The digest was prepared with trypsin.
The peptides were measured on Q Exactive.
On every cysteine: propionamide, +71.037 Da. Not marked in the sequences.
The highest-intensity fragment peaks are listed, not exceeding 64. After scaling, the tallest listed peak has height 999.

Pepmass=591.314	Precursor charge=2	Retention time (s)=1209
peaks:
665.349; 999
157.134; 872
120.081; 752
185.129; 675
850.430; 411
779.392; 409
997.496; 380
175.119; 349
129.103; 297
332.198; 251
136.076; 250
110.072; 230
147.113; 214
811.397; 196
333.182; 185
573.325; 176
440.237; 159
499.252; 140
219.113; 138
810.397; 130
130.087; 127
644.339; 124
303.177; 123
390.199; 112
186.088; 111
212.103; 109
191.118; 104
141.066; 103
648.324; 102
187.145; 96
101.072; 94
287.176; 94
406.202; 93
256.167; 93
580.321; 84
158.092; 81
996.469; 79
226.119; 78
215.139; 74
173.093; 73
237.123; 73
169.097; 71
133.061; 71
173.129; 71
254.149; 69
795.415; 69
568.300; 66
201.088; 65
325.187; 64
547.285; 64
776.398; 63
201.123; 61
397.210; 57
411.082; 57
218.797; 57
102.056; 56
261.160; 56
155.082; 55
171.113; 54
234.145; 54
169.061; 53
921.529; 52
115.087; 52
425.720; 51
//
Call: ALFANPQHQR
Confidence: very high
Theoretical neutral mass: 1180.6101 Da | Share of listed intensity explained: 67% | Neutral mass: 1180.613 Da
Interpreted peaks:
- 101.072: Q immonium
- 110.072: H immonium
- 120.081: F immonium
- 157.134: a2
- 158.092: y1-NH3
- 175.119: y1
- 185.129: b2
- 186.088: internal AN
- 191.118: internal FA-CO
- 212.103: internal NP
- 219.113: internal FA
- 226.119: internal PQ
- 261.160: internal LF
- 303.177: y2
- 332.198: b3
- 333.182: y5 2+
- 390.199: y6 2+
- 425.720: y7 2+
- 440.237: y3
- 499.252: y8 2+
- 547.285: y9-NH3 2+
- 568.300: y4
- 648.324: y5-NH3
- 665.349: y5
- 779.392: y6
- 850.430: y7
- 997.496: y8